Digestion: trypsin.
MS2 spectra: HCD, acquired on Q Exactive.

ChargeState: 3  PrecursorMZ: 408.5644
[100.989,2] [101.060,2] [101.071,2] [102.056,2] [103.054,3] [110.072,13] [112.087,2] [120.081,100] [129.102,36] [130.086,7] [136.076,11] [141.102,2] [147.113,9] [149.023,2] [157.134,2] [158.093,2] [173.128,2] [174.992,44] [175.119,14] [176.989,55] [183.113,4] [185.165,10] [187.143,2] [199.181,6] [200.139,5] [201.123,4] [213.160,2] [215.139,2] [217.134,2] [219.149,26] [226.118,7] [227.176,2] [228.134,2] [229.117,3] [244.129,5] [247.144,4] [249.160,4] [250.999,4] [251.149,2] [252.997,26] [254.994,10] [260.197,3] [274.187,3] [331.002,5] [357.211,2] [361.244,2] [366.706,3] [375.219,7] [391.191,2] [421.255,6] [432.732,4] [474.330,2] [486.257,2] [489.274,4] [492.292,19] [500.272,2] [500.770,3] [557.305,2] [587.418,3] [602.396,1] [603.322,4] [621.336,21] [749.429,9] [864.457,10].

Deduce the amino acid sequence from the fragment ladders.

The precursor is at m/z 408.5644, its charge is 3+, and its neutral mass is 1222.671 Da.

Beginning at water plus a proton (19.018), read the y ions from the C-terminus:
y1 175.119: +156.101 = R
y2 274.187: +99.068 = V
y3 421.255: +147.068 = F
y4 492.292: +71.037 = A
y5 621.336: +129.044 = E
y6 749.429: +128.093 = K
y7 864.457: +115.028 = D
Going from the last y ion to the whole peptide (MH+): 359.22 = a gap, not read here

These steps get as far as <359.22>DKEAFVR, leaving the gaps open.

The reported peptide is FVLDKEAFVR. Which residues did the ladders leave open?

Gap 359.22 -> FVL (359.221)
Its calculated mass is 1222.671 Da, and the precursor gives 1222.671.

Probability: 0.99
Ion assignments: y1 175.119; y2 274.187; y3 421.255; y4 492.292; y5 621.336; y6 749.429; y6++ 375.219; y7 864.457; y7++ 432.732; y8++ 489.274; b2 247.144; y1-NH3 158.093; y5-H2O 603.322; a2 219.149; int. VL-CO 185.165; int. LD-CO 201.123; int. VL 213.160; int. LD 229.117; int. DK 244.129; int. LDK 357.211; int. LDKE 486.257; immonium E 102.056; immonium R-NH3 112.087; immonium F 120.081